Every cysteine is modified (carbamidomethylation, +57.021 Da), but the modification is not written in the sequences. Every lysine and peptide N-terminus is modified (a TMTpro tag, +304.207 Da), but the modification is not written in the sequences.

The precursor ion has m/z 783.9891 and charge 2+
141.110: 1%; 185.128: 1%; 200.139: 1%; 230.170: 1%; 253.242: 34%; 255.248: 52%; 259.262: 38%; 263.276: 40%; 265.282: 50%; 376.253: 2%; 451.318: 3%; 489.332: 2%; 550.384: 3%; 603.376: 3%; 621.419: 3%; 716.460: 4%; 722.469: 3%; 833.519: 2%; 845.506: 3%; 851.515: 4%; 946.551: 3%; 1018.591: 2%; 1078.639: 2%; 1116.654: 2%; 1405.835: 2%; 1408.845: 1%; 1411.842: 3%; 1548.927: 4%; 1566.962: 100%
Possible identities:
* ALNIETAVK - probable
PTMs: only the fixed ones | Precursor error: -0.1 ppm | Explained intensity: 37% | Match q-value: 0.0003 | Termini: one end was not made by the enzyme | Residues the ladder does not order: none
Peaks accounted for:
141.110: 1% "?"; 185.128: 1% "?"; 200.139: 1% "?"; 230.170: 1% "?"; 253.242: 34% "?"; 255.248: 52% "?"; 259.262: 38% "?"; 263.276: 40% "?"; 265.282: 50% "?"; 376.253: 2% "b(1)"; 451.318: 3% "y(1)"; 489.332: 2% "b(2)"; 550.384: 3% "y(2)"; 603.376: 3% "b(3)"; 621.419: 3% "y(3)"; 716.460: 4% "b(4)"; 722.469: 3% "y(4)"; 833.519: 2% "?"; 845.506: 3% "b(5)"; 851.515: 4% "y(5)"; 946.551: 3% "b(6)"; 1018.591: 2% "?"; 1078.639: 2% "y(7)"; 1116.654: 2% "b(8)"; 1405.835: 2% "?"; 1408.845: 1% "?"; 1411.842: 3% "?"; 1548.927: 4% "?"; 1566.962: 100% "p"

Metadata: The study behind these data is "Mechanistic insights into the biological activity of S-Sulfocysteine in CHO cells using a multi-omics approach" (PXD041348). The material is from Cricetulus griseus. Sample details: run type: fraction series; strain: CHO-K1 GS; material: cells; extract: tryptic peptides, high pH reversed-phase fraction; fraction: fraction 3. The digesting enzyme was trypsin. Instrument used: timsTOF Pro.